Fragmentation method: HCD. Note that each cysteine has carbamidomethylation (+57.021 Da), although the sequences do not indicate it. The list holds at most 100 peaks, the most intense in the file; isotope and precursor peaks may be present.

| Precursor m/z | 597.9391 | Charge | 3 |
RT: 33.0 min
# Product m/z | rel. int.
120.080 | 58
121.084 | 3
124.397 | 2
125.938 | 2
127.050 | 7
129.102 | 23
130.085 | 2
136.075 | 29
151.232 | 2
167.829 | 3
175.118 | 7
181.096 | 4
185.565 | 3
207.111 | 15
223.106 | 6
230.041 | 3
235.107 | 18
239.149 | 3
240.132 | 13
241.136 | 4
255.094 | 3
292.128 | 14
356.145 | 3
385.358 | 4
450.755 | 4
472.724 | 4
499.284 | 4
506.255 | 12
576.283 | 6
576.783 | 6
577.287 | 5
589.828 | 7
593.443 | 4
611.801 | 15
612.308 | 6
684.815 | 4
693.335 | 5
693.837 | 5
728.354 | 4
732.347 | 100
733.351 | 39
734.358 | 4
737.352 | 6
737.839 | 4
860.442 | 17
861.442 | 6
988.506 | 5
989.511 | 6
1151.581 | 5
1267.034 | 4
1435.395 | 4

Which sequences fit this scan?
GDFSYAYQKPEETTR
ID confidence: very high
Alternative assignments: none close

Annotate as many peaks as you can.
immonium F 120.080
immonium F isotope 121.084
immonium Y 136.075
y1 175.118
int(FS-CO) 207.111
int(FS) 235.107
a3 292.128
int(PEE) 356.145
y4 506.255
y9^2+ 576.283
y9^2+ isotope 576.783
y9^2+ 2nd isotope 577.287
y10^2+ 611.801
y10^2+ isotope 612.308
y11-NH3^2+ 684.815
y11^2+ 693.335
y11^2+ isotope 693.837
y6 732.347
y6 isotope 733.351
y6 2nd isotope 734.358
y7 860.442
y7 isotope 861.442
y8 988.506

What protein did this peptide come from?
Microtubule-associated protein 1B (MAP1B, P46821), residues 1866 to 1880.

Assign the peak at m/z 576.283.
At m/z 576.283: y9^2+, corresponding to the last 9 residues (YQKPEETTR), charge 2+.

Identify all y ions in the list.
y1, y4, y6, y7, y8, y9, y10 and y11.

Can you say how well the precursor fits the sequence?
Using the theoretical m/z of 597.9443, one obtains an error of -8.7 ppm.